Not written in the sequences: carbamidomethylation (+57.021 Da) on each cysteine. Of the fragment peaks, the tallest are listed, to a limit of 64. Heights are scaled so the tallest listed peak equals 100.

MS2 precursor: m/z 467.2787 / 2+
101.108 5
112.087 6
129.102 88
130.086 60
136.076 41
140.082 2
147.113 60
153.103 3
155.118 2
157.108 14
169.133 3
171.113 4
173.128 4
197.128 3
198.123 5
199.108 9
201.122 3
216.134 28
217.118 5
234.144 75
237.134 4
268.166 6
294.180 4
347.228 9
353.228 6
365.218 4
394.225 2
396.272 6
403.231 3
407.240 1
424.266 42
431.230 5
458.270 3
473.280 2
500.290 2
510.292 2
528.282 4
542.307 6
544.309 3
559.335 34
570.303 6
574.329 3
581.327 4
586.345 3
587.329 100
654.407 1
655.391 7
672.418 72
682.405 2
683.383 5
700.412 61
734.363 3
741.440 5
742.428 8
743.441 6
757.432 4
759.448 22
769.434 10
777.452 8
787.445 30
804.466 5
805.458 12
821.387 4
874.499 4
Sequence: RPVAYLSK
Assignment confidence: 0.99
Calculated mass: 932.5444 Da
Error: -1.6 ppm
Matched intensity: 87%
Backbone bonds with an ion: 6 of 7
Precursor neutral mass: 932.543 Da
Peak labels: {"101.108": "imm. K", "112.087": "imm. R-17", "129.102": "y1-18", "130.086": "y1-17", "136.076": "imm. Y", "147.113": "y1", "169.133": "internal PV-28", "171.113": "internal VA", "173.128": "internal LS-28", "197.128": "internal PV", "201.122": "internal LS", "216.134": "y2-18", "217.118": "y2-17", "234.144": "y2", "237.134": "b2-17", "268.166": "internal PVA", "347.228": "y3", "353.228": "b3", "394.225": "b7^2+", "396.272": "a4", "407.240": "b4-17", "424.266": "b4", "431.230": "internal PVAY", "458.270": "prec-18^2+", "510.292": "y4", "544.309": "internal PVAYL", "559.335": "a5", "570.303": "b5-17", "581.327": "y5", "587.329": "b5", "672.418": "a6", "682.405": "b6-18", "683.383": "b6-17", "700.412": "b6", "759.448": "a7", "769.434": "b7-18", "777.452": "y7", "787.445": "b7"}

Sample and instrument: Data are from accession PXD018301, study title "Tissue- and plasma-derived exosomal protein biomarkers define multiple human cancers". Species listed for the study: Homo sapiens and Mus musculus. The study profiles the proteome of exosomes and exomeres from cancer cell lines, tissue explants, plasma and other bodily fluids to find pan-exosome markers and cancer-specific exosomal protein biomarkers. The sample: strain: Pan02 (pancreatic cancer cell line); material: exosomes from cell culture supernatant; extract: sequential ultracentrifugation, tryptic digest. The proteins were cleaved with trypsin. Fragmentation was done with HCD.